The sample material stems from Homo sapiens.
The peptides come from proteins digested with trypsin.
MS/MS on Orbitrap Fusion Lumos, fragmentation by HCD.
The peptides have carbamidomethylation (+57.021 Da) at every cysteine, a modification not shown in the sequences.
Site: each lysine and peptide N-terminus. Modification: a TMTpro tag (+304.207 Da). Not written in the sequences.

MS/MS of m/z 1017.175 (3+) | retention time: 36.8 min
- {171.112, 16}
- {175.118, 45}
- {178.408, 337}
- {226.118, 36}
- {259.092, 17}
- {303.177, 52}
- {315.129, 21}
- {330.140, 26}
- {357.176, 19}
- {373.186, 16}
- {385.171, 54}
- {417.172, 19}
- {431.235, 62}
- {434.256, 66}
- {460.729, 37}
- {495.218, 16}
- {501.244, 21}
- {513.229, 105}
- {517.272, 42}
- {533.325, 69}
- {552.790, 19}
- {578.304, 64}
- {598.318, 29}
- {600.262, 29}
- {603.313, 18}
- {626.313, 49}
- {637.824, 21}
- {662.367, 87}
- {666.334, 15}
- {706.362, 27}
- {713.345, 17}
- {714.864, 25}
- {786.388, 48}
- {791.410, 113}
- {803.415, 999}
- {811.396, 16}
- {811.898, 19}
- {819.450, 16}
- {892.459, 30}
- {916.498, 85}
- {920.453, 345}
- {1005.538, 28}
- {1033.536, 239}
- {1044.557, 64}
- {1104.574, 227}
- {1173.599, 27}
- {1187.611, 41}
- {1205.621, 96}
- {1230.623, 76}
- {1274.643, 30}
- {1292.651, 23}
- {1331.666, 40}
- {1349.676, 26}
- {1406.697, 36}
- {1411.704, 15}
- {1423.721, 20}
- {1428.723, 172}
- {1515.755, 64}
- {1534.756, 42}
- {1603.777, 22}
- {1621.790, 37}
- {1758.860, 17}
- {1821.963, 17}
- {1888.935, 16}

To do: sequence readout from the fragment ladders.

The 3+ precursor ion, m/z 1017.175, has neutral mass 3048.503 Da.

y ions read from the C-terminal end; the starting point is water plus a proton (19.018):
y1 175.118: +156.100 = R
y2 303.177: +128.059 = Q
y3 431.235: +128.058 = Q
y4 578.304: +147.069 = F
y5 706.362: +128.058 = Q
y6 803.415: +97.053 = P
y7 916.498: +113.083 = L/I
y8 1044.557: +128.059 = Q
y9 1173.599: +129.042 = E
y10 1230.623: +57.024 = G
y11 1331.666: +101.043 = T
y12 1428.723: +97.057 = P
y13 1515.755: +87.032 = S
Subtracting the last y ion from MH+: 1533.76 = unidentified residues

The b ladder begins at 1.007 (a proton) and is read from the N-terminus:
b1 434.256: +433.249 = E with the terminal +304.21
b2 533.325: +99.069 = V
b3 662.367: +129.042 = E
b4 791.410: +129.043 = E
b5 920.453: +129.043 = E
b6 1033.536: +113.083 = L/I
b7 1104.574: +71.038 = A
b8 1205.621: +101.047 = T
b9 1292.651: +87.030 = S
b10 1349.676: +57.025 = G
b11 1406.697: +57.021 = G
b12 1534.756: +128.059 = Q
b13 1621.790: +87.034 = S

The matched sequence, EVEEELATSGGQSPTGEQIPQFQQR, has a theoretical mass of 3048.496 Da. The masses do not tell L from I, so that choice is not read from the ladders.

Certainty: 99%
What each peak is:
175.118	y1
226.118	int. PQ
259.092	int. EE
303.177	y2
315.129	int. GEQ
330.140	int. SGGQ
373.186	int. PQF
385.171	int. PTGE
431.235	y3
434.256	b1
501.244	int. PQFQ
513.229	int. PTGEQ
533.325	b2
578.304	y4
626.313	int. PTGEQI
662.367	b3
666.334	y11(2+)
706.362	y5
714.864	y12(2+)
786.388	y6-NH3
791.410	b4
803.415	y6
892.459	a5
916.498	y7
920.453	b5
1005.538	a6
1033.536	b6
1044.557	y8
1104.574	b7
1173.599	y9
1187.611	b8-H2O
1205.621	b8
1230.623	y10
1274.643	b9-H2O
1292.651	b9
1331.666	y11
1349.676	b10
1406.697	b11
1411.704	y12-NH3
1428.723	y12
1515.755	y13
1534.756	b12
1603.777	b13-H2O
1621.790	b13